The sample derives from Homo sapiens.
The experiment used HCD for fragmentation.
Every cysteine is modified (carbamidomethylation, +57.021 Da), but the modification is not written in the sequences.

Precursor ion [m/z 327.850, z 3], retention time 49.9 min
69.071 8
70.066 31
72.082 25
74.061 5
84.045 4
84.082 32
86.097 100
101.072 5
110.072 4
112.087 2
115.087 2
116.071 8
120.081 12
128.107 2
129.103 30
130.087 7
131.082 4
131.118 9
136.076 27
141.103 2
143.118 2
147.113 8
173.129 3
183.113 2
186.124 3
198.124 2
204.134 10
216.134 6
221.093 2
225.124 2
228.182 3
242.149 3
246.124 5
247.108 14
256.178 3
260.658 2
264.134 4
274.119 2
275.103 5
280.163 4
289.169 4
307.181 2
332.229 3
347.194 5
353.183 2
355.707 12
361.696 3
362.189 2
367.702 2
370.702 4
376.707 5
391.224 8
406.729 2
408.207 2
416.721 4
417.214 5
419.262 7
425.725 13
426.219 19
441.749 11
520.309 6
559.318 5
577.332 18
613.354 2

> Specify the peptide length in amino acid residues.
Residue count: 9.

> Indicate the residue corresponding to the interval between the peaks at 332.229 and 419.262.
Measured gap 87.033 versus residue mass 87.032: a match to serine (S).

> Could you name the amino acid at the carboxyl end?
That is lysine (K).

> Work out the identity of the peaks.
86.097 is imm(L/I) | 84.082 is imm(K-NH3) | 129.103 is y1-H2O | 136.076 is imm(Y) | 426.219 is y8-NH3^2+ | 577.332 is y6 | 425.725 is y8-H2O^2+ | 204.134 is y2 | 147.113 is y1 | 419.262 is y4 | 130.087 is y1-NH3 | 216.134 is internal SK | 520.309 is y5 | 74.061 is y1^2+ | 559.318 is y6-H2O | 101.072 is imm(Q) | 84.045 is imm(Q-NH3) | 370.702 is y7^2+ | 289.169 is y6^2+ | 280.163 is y6-H2O^2+ | 361.696 is y7-H2O^2+ | 242.149 is b2 | 186.124 is y2-H2O | 332.229 is y3 | 225.124 is b2-NH3 | 362.189 is y7-NH3^2+ | 198.124 is internal SK-H2O | 221.093 is internal YG | 260.658 is y5^2+

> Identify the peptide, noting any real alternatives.
  IQYGTSKGK | secure, 99%